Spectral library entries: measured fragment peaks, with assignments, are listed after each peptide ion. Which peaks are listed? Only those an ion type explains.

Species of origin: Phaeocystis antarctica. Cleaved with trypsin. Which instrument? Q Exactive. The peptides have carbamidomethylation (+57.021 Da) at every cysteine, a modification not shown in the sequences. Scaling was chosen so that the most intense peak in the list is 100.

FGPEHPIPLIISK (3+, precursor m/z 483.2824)
102.0550	3	imm E
110.0713	25	imm H
120.0807	100	imm F
129.1020	21	y1-H2O
130.0864	9	y1-NH3
147.1125	14	y1
177.1017	5	a2
183.1485	10	internal-PI-CO
201.1228	4	internal-IS
205.0968	5	b2
211.1436	10	internal-PI
227.1015	3	internal-PE
234.1443	10	y2
324.2274	8	internal-IPL
347.2285	3	y3
364.1600	3	internal-PEH
421.1814	3	internal-GPEH
670.4475	7	y6
880.5811	3	y8
Estimated confidence: 0.99